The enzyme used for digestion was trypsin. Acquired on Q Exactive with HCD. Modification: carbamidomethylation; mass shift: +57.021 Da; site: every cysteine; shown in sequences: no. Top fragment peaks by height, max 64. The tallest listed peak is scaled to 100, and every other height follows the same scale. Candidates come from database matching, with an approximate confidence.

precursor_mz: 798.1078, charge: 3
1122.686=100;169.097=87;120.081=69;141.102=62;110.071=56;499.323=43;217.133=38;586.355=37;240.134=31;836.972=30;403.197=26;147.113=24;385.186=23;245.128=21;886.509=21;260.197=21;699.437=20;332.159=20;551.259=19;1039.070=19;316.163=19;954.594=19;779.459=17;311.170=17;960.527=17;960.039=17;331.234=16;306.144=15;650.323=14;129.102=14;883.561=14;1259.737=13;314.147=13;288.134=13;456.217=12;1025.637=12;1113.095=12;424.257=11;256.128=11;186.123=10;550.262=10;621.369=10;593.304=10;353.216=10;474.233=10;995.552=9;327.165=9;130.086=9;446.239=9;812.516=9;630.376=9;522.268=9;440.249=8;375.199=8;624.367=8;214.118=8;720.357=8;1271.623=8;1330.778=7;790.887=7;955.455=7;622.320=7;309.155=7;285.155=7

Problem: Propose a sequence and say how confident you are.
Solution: APFSAFVN[Deamidated]NLAHPAAAIISPAALK
Match confidence: very likely
Not ruled out: APFSAFVNN[Deamidated]LAHPAAAIISPAALK (long shot)
Too few site-determining ions to place the modification firmly.

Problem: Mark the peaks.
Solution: H immonium = 110.071, F immonium = 120.081, y1-H2O = 129.102, y1-NH3 = 130.086, a2 = 141.102, y1 = 147.113, b2 = 169.097, internal AAA = 214.118, internal PF-CO = 217.133, internal PAA = 240.134, internal PF = 245.128, internal SPA = 256.128, y2 = 260.197, internal FSA-H2O = 288.134, internal FSA = 306.144, internal PAAA = 311.170, internal PFS-H2O = 314.147, b3 = 316.163, internal SPAA = 327.165, y3 = 331.234, internal PFS = 332.159, internal PAAL = 353.216, b4-H2O = 385.186, b4 = 403.197, internal PAAAI = 424.257, a5 = 446.239, b5-H2O = 456.217, b5 = 474.233, y5 = 499.323, internal PFSAF = 550.262, y6 = 586.355, y13-H2O++ = 621.369, y13++ = 630.376, y7 = 699.437, y16++ = 779.459, b16++ = 790.887, y8 = 812.516, y17++ = 836.972, y9 = 883.561, y18++ = 886.509, y10 = 954.594, y19++ = 960.039, y20++ = 995.552, y11 = 1025.637, y21++ = 1039.070, y12 = 1122.686, y13 = 1259.737, y14 = 1330.778

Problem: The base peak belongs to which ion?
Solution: m/z 1122.686 is labelled y12, which refers to the last 12 residues (PAAAIISPAALK), charge 1+.

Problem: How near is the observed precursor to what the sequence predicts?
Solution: We calculate m/z 798.1056, so the error is +2.7 ppm.